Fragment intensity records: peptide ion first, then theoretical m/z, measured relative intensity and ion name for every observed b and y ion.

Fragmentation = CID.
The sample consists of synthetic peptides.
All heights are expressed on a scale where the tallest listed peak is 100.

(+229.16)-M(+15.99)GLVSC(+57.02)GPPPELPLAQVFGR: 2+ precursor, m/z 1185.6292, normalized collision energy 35
646.380 20 b4
887.510 100 y8
950.464 40 b7
1000.594 60 y9
1144.569 80 b9
1226.689 20 y11
1323.742 40 y12
1370.665 20 b11
1420.795 100 y13
1477.816 60 y14
1483.749 20 b12
1637.847 20 y15
1724.879 60 y16
1823.947 20 y17

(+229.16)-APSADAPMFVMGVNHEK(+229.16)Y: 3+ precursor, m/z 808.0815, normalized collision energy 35
301.207 14 b1
403.224 9 y4 2+
460.245 9 y5 2+
485.292 32 b3
509.780 4 y6 2+
538.290 32 y7 2+
539.339 51 y2
556.329 3 b4
603.811 30 y8 2+
653.345 16 y9 2+
668.382 57 y3
671.356 67 b5
726.879 18 y10 2+
742.393 95 b6
792.399 17 y11 2+
840.926 18 y12 2+
876.444 40 y13 2+
877.931 27 b15 2+
919.484 58 y5
933.958 7 y14 2+
942.453 40 b16 2+
969.476 5 y15 2+
970.487 49 b8
1012.992 5 y16 2+
1018.552 14 y6
1061.519 100 y17 2+
1075.573 51 y7
1117.555 44 b9
1206.614 35 y8
1216.623 25 b10
1305.682 12 y9
1347.664 13 b11
1404.685 5 b12
1452.751 3 y10
1503.754 7 b13
1583.791 2 y11
1617.797 5 b14
1680.844 3 y12

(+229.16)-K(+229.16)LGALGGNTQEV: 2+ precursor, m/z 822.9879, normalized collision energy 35
499.842 1 b6 2+
528.352 2 b7 2+
585.374 13 b8 2+
587.428 8 b1
635.898 13 b9 2+
699.927 45 b10 2+
700.512 12 b2
704.321 2 y7
757.534 6 b3
764.448 100 b11 2+
828.571 4 b4
941.655 17 b5
945.464 1 y10
998.676 4 b6
1055.698 4 b7
1058.548 3 y11
1169.741 8 b8
1270.788 5 b9

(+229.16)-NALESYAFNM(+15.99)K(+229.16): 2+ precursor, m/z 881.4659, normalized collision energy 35
344.213 27 b1
376.276 16 y1
415.250 39 b2
523.311 8 y2
528.334 53 b3
637.354 18 y3
657.377 100 b4
674.344 2 y9 2+
744.409 44 b5
784.422 25 y4
855.460 35 y5
907.472 35 b6
978.509 54 b7
1018.523 20 y6
1105.555 55 y7
1125.578 31 b8
1234.598 35 y8
1239.621 23 b9
1347.682 21 y9
1386.656 8 b10
1418.719 13 y10

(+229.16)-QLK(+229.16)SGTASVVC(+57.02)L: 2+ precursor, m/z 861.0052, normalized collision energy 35
292.133 2 y2
358.229 3 b1
391.201 1 y3
471.313 3 b2
537.340 6 b6 2+
572.858 12 b7 2+
616.374 55 b8 2+
665.908 57 b9 2+
682.394 1 y11 2+
715.443 100 b10 2+
749.386 1 y7
795.458 40 b11 2+
806.408 4 y8
828.571 22 b3
915.603 2 b4
972.624 2 b5
1073.672 2 b6
1144.709 4 b7
1231.741 5 b8
1250.698 3 y10
1330.809 8 b9
1363.782 2 y11
1429.878 9 b10

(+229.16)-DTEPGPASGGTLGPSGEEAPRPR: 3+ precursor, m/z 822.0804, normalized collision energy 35
263.166 1 y4 2+
272.172 4 y2
298.685 11 y5 2+
345.197 11 b1
363.206 6 y6 2+
428.273 2 y3
446.245 6 b2
456.238 2 y8 2+
525.326 4 y4
548.281 9 y10 2+
575.287 41 b3
576.791 14 y11 2+
596.363 6 y5
633.333 6 y12 2+
672.340 1 b4
683.857 1 y13 2+
712.368 4 y14 2+
725.405 3 y6
729.362 12 b5
740.879 5 y15 2+
784.395 5 y16 2+
854.448 1 y7
868.440 5 y18 2+
896.950 3 y19 2+
897.452 12 b7
911.469 2 y8
945.477 100 y20 2+
984.484 4 b8
998.501 1 y9
1009.998 5 y21 2+
1041.505 4 b9
1060.522 33 y22 2+
1095.554 7 y10
1097.035 10 b21 2+
1098.526 3 b10
1145.561 9 b22 2+
1152.576 11 y11
1199.574 5 b11
1265.660 2 y12
1312.658 7 b12
1369.680 5 b13
1739.828 2 b17
1868.871 4 b18
1939.908 1 b19

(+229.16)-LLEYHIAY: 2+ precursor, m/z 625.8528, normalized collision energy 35
366.202 1 y3
443.255 99 b5 2+
499.797 40 b6 2+
503.261 1 y4
535.316 100 b7 2+
585.381 9 b3
666.325 5 y5
748.444 10 b4
885.503 10 b5
998.587 1 b6

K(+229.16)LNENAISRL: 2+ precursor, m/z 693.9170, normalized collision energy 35
375.235 9 y3
450.261 23 b6 2+
471.349 23 b2
488.319 9 y4
506.803 9 b7 2+
559.356 9 y5
585.392 14 b3
628.370 100 b9 2+
673.399 55 y6
714.435 45 b4
802.442 5 y7
828.478 14 b5
899.515 32 b6
916.485 14 y8
1012.599 27 b7
1099.631 9 b8